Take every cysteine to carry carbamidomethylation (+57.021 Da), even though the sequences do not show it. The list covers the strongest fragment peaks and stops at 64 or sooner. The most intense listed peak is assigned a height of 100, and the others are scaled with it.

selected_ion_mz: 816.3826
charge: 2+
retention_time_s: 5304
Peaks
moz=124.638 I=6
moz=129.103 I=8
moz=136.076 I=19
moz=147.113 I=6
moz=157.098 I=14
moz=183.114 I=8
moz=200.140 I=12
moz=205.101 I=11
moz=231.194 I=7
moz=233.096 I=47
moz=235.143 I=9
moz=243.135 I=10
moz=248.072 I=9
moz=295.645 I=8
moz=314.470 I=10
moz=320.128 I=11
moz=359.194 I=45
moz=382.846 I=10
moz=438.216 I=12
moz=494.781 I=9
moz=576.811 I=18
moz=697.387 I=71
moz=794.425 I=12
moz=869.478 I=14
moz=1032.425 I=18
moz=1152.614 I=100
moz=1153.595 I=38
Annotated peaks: 147.11 is y1 +K, 359.19 is y3 +PD, 697.39 is y6 +PQL, 869.48 is y8 +AT, 1152.61 is y10 +PW, 576.81 is y10^2+, 233.10 is b2 +TM, 320.13 is b3 +S, 1032.43 is b9, 129.10 is y1-18, 205.10 is a2, 248.07 is SC internal
Suggested sequence: TMSCPWATPQLPDK [99%]
Mods: only the fixed ones
Molecular formula: C71H110N18O22S2
Monoisotopic mass: 1630.7483 Da
Intensity explained: 66%
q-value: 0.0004
Measured neutral mass: 1630.751 Da
Termini: one end was not made by the enzyme
Stretches of unproven order: T1-M2, P5-W6, A7-T8, Q10-L11, P12-D13

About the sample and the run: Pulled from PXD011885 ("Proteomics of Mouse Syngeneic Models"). Material from Mus musculus was analysed. Lysis in 100 mM sodium carbonate; 20,000 g pellet as membrane fraction solubilised in RIPA; FASP digestion with trypsin/LysC; nano-LC C18 EASY-Spray column on Q Exactive, label-free (LFQ). Recorded for this sample: strain: EL4; tumor type: T cell lymphoma; extract: membrane-enriched fraction. Enzyme: trypsin. Fragmentation was carried out by HCD, with Q Exactive as the instrument.